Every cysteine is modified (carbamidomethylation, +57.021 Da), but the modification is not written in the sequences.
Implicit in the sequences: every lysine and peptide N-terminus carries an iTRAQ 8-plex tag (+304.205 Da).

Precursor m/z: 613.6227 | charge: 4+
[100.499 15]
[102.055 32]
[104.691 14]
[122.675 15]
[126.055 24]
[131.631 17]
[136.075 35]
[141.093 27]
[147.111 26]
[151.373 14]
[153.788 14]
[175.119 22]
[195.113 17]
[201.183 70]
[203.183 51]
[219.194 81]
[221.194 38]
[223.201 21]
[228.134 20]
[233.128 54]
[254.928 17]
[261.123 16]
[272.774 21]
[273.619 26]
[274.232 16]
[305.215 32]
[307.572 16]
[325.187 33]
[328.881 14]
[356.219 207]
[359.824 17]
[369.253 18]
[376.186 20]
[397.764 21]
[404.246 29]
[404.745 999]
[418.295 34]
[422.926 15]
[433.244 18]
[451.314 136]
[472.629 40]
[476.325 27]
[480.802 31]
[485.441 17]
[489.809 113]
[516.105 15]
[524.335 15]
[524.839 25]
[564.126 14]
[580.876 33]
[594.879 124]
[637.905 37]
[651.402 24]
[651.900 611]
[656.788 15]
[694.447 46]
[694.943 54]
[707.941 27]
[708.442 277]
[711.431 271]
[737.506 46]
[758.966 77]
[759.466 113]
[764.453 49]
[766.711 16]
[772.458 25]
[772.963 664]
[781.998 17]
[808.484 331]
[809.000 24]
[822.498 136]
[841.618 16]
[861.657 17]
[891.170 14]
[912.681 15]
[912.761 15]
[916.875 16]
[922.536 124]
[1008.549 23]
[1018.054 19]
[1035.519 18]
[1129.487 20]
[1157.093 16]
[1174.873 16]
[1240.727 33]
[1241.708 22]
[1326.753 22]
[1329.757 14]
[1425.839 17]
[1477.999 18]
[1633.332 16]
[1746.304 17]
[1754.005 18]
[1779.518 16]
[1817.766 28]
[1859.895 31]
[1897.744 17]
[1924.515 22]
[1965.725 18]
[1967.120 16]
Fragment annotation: 451.31 y1, 711.43 y3, 356.22 y3++, 808.48 y4, 404.75 y4++, 737.51 b1, 397.76 b2++, 489.81 b4++, 594.88 b6++, 651.90 b7++, 708.44 b8++, 772.96 b9++, 822.50 b10++, 480.80 b4-H2O++, 764.45 b9-NH3++, 195.11 int(PP), 228.13 int(LN), 233.13 int(PY-CO), 261.12 int(PY), 325.19 int(PLN), 102.06 E immonium, 136.08 Y immonium, 305.22 tag ion
Possible sequences:
1) KGPSPLNLEVPPYK (prob. 99%)
Molecular formula: C93[13C]21H187N26[15N]3O29
Neutral mass: 2450.462 Da
Order not shown by the fragments: P3-S4, P5-L6, P12-Y13

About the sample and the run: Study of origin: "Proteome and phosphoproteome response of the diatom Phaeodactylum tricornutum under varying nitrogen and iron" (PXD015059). Sample source (organism): Phaeodactylum tricornutum. Sample details: material: cells; fraction: fraction 4. The instrument in this experiment was LTQ Orbitrap Velos.